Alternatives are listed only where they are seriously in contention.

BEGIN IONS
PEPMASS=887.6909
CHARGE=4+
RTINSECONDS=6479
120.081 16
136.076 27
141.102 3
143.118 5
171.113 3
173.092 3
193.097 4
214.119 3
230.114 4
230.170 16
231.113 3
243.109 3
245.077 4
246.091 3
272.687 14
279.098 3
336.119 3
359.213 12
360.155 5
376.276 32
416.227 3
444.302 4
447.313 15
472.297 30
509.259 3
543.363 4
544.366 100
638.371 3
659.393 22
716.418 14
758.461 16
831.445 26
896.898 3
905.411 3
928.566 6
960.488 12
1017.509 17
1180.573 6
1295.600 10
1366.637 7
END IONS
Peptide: (tmt)-ELPFDEGYDASNNQFVNMFTAGIVDPAK(tmt), 99%
Theoretical neutral mass: 3546.7383 Da; Precursor error: -1.1 ppm; Cleavages seen: 15 of 27; Source protein: Chaperonin GroEL (groEL, P22879); Residues the ladder does not order: P3-F4, S11-A21, G22-I23
Assigned peaks: 120.081 = imm(F); 136.076 = imm(Y); 143.118 = int GI-CO; 171.113 = int GI; 173.092 = int TA; 214.119 = int VN; 230.114 = int TAG; 230.170 = tag ion; 243.109 = int NQ; 245.077 = int DE; 246.091 = int NM; 272.687 = y3²⁺; 279.098 = int YD; 336.119 = int GYD; 359.213 = b1; 360.155 = int PFD; 376.276 = y1; 444.302 = a2; 447.313 = y2; 472.297 = b2; 544.366 = y3; 659.393 = y4; 716.418 = b4; 758.461 = y5; 831.445 = b5; 928.566 = y7; 960.488 = b6; 1017.509 = b7; 1180.573 = b8; 1295.600 = b9; 1366.637 = b10

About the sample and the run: Taxon: Synechococcus elongatus PCC 7942 = FACHB-805. Proteomic analysis of a Synechococcus elongatus PCC 7942 strain engineered for inducible sucrose secretion, to see how sucrose export changes the proteome. Samples were TMT-labelled and pooled, so the single run holds several conditions mixed together. The sample: strain: PCC 7942. The protein sample was treated with trypsin for digestion. Acquisition was done on Q Exactive HF.